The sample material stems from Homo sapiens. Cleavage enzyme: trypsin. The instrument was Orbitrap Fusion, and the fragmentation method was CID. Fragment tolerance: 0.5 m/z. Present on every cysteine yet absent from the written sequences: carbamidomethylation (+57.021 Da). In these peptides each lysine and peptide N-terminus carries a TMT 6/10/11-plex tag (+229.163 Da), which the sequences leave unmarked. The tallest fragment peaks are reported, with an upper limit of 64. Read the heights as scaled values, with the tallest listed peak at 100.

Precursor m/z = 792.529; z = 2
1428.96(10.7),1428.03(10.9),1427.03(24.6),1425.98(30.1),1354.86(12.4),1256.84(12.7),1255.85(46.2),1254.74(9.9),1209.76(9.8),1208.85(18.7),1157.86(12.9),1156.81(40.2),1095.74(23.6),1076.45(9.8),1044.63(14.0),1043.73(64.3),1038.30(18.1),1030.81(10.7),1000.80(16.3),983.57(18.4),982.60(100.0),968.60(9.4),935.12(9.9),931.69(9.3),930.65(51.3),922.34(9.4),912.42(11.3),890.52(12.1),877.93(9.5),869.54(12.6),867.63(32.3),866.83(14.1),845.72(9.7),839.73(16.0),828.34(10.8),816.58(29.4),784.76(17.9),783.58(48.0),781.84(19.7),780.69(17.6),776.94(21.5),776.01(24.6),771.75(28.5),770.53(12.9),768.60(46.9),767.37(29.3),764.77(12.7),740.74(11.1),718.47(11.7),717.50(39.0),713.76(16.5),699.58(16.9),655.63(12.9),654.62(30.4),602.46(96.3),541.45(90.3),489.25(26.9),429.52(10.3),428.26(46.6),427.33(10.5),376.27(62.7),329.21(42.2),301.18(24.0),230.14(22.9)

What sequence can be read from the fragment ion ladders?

Precursor (2+) at m/z 792.529: neutral mass 1583.043 Da.

y series, C-terminal end first, starting from the mass of water plus a proton (19.018):
y1 376.27: +357.25 = K(+229.16)
y2 489.25: +112.98 = L/I
y3 602.46: +113.21 = L/I
y4 717.50: +115.04 = D
y5 816.58: +99.08 = V
y6 930.65: +114.07 = N
y7 1043.73: +113.08 = L/I
y8 1156.81: +113.08 = L/I
y9 1255.85: +99.04 = V
From the final y ion to the full peptide (MH+): 328.20 = V with the terminal +229.16

b-ion series, N-terminus onward, starting at 1.007 (a proton):
b1 329.21: +328.20 = V with the terminal +229.16
b2 428.26: +99.05 = V
b3 541.45: +113.19 = L/I
b4 654.62: +113.17 = L/I
b5 768.60: +113.98 = N
b6 867.63: +99.03 = V
b7 982.60: +114.97 = D
b8 1095.74: +113.14 = L/I
b9 1208.85: +113.11 = L/I
From the final b ion to the whole peptide (MH+ minus water): 357.19 = K(+229.16)

The assignment is VVILNVDLLK, and calculation gives its mass as 1583.043 Da. The ladders do not distinguish L from I.

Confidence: confident
Ion assignments:
329.21	b1
376.27	y1
428.26	b2
489.25	y2
541.45	b3
602.46	y3
654.62	b4
655.63	b4 isotope
699.58	y4-H2O
717.50	y4
718.47	y4 isotope
768.60	b5
783.58	precursor-H2O++
816.58	y5
867.63	b6
930.65	y6
931.69	y6 isotope
982.60	b7
983.57	b7 isotope
1043.73	y7
1044.63	y7 isotope
1095.74	b8
1156.81	y8
1157.86	y8 isotope
1208.85	b9
1209.76	b9 isotope
1255.85	y9
1256.84	y9 isotope